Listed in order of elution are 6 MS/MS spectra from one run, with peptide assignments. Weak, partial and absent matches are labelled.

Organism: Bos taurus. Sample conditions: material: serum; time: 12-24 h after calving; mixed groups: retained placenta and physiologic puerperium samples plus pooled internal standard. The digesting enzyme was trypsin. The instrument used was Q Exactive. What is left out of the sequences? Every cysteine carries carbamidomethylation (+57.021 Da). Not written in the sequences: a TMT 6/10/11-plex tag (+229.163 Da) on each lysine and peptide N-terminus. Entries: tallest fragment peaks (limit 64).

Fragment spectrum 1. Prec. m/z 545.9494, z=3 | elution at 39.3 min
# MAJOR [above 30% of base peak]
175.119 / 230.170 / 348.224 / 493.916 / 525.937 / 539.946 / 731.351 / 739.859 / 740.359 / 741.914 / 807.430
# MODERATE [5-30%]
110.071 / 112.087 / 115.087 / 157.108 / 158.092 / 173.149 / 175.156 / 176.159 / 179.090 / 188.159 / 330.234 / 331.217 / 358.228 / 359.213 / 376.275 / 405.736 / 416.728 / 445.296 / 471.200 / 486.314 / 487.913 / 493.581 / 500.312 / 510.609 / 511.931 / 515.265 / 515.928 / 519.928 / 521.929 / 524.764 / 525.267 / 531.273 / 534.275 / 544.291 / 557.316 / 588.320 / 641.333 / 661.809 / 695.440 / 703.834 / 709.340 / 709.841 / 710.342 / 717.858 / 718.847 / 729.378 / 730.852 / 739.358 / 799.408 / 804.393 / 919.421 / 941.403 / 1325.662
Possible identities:
1. QTESEDKYR plus a sodium ion in place of a proton (+21.982 Da), site not determined | very likely, 90%
Peaks accounted for:
175.119 → y1 +R
695.440 → y3 +KY
348.224 → y3^2+
416.728 → y4^2+ +D[Cation:Na]
524.764 → y6^2+ +SE
358.228 → b1 +Q
588.320 → b3 +TE
804.393 → b5 +SE
941.403 → b6 +D[Cation:Na]
157.108 → y1-H2O
158.092 → y1-NH3
330.234 → a1
539.946 → parent-H2O^3+
112.087 → R-NH3 immonium
230.170 → whole tag

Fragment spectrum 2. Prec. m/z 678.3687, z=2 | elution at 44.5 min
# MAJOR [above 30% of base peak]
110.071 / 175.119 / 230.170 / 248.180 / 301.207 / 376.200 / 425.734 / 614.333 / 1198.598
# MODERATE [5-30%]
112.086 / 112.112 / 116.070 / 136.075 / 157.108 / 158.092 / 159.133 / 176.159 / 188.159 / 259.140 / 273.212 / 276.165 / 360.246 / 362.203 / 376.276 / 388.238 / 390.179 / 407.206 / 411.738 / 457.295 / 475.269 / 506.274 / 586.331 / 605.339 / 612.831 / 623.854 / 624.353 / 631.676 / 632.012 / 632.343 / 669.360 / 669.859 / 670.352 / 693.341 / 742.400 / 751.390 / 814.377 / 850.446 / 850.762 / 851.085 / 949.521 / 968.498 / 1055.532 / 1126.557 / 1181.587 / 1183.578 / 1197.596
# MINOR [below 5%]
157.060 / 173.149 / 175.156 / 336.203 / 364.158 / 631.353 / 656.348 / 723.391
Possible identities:
1. ASPEHVVMTR | near certain, 99%
Monoisotopic mass: 1354.7230 Da; Source protein: Inter-alpha-trypsin inhibitor heavy chain H4 (ITIH4, Q3T052); Position in protein: 782-791; Cleavage: one end was not made by the enzyme
Peaks accounted for:
175.119 → y1 +R
276.165 → y2 +T
407.206 → y3 +M
506.274 → y4 +V
605.339 → y5 +V
742.400 → y6 +H
968.498 → y8 +PE
1055.532 → y9 +S
301.207 → b1 +A
388.238 → b2 +S
614.333 → b4 +PE
751.390 → b5 +H
376.200 → b5^2+
425.734 → b6^2+ +V
949.521 → b7 +V
475.269 → b7^2+
157.108 → y1-H2O
158.092 → y1-NH3
259.140 → y2-NH3
390.179 → y3-NH3
273.212 → a1
360.246 → a2
457.295 → a3
669.360 → parent-H2O^2+
669.859 → parent-NH3^2+
336.203 → HVV internal
364.158 → PEH internal
693.341 → PEHVVM internal
110.071 → H immonium
112.086 → R-NH3 immonium
230.170 → whole tag

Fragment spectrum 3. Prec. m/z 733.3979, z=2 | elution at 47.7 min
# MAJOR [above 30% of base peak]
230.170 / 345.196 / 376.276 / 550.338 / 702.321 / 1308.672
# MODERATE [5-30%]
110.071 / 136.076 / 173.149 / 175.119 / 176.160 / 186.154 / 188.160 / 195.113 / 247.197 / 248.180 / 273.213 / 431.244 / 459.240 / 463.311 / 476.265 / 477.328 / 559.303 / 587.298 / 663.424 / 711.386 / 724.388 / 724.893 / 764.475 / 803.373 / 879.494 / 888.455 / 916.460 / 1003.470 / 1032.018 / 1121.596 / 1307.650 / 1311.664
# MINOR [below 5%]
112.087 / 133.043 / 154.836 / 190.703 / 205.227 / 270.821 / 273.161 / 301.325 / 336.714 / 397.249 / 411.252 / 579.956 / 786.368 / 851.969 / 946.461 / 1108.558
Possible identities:
1. DNQDTISSK | near certain, 99%
Monoisotopic mass: 1464.7826 Da; Source protein: Albumin (ALB, P02769); Position in protein: 289-297; Cleavage: one end was not made by the enzyme
Peaks accounted for:
376.276 → y1 +K
463.311 → y2 +S
550.338 → y3 +S
663.424 → y4 +I
764.475 → y5 +T
879.494 → y6 +D
1121.596 → y8 +NQ
345.196 → b1 +D
459.240 → b2 +N
587.298 → b3 +Q
702.321 → b4 +D
803.373 → b5 +T
916.460 → b6 +I
431.244 → a2
559.303 → a3
724.388 → parent-H2O^2+
724.893 → parent-NH3^2+
230.170 → whole tag

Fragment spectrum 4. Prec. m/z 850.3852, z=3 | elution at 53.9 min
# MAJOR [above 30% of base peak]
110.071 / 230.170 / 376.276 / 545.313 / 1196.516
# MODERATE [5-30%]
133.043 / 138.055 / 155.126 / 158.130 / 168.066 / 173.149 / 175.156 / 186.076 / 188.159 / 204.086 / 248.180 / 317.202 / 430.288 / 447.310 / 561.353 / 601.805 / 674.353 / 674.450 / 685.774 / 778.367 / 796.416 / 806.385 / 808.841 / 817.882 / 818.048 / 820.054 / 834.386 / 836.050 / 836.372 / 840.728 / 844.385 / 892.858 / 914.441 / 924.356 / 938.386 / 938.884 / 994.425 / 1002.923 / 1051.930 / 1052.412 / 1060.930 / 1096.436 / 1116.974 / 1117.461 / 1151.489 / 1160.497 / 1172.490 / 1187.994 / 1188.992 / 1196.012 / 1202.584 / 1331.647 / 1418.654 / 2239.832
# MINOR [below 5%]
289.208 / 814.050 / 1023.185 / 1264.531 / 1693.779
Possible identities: no confident match

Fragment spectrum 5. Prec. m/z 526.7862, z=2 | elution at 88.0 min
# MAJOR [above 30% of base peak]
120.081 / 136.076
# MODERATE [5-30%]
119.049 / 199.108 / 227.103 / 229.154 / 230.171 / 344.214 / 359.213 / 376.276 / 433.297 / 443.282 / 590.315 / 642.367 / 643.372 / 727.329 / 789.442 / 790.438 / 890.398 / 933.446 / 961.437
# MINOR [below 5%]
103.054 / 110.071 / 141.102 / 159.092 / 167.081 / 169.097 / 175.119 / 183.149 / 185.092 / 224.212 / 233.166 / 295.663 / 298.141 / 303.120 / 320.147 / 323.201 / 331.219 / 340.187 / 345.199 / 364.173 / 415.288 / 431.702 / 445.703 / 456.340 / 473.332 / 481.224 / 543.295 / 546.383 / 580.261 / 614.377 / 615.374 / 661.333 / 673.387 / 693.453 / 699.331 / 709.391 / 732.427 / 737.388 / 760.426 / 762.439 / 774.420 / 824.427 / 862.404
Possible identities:
1. NVM[Oxidation]FSPL | toss-up, 40%
Peaks accounted for:
229.154 → y2 +PL
344.214 → b1 +N
443.282 → b2 +V
590.315 → b3 +M[Oxidation]
737.388 → b4 +F
824.427 → b5 +S
673.387 → b4-CH4SO
415.288 → a2
709.391 → a4
120.081 → F immonium
230.171 → whole tag

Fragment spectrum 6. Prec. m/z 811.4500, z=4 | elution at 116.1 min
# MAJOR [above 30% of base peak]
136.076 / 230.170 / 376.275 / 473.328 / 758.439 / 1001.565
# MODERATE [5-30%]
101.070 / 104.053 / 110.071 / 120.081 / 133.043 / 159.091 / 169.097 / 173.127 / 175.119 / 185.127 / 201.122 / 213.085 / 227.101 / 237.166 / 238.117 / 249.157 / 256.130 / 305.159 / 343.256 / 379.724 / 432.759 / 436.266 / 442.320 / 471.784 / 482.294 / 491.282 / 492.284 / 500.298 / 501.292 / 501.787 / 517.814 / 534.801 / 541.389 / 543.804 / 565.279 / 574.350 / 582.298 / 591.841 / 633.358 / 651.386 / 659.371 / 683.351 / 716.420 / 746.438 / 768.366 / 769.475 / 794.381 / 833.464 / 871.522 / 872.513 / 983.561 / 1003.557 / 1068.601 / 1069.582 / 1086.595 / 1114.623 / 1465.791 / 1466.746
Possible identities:
1. NFPAVLAGSLYTM[Oxidation]SSQLTLPASLCPK selected as M+2 | very likely, 90%
Monoisotopic mass: 3239.7340 Da
Peaks accounted for:
376.275 → y1 +K
473.328 → y2 +P
237.166 → y2^2+
633.358 → y3 +C
746.438 → y4 +L
1001.565 → y7 +PAS
491.282 → b2 +NF
659.371 → b4 +PA
758.439 → b5 +V
871.522 → b6 +L
983.561 → y7-H2O
492.284 → y7-H2O^2+
1068.601 → b9-H2O
1069.582 → b9-NH3
169.097 → PA internal
173.127 → SL-CO internal
185.127 → LA internal
201.122 → SL internal
238.117 → PAS-H2O internal
256.130 → PAS internal
101.070 → Q immonium
104.053 → M immonium
120.081 → F immonium
133.043 → C(cam) immonium
136.076 → Y immonium
230.170 → whole tag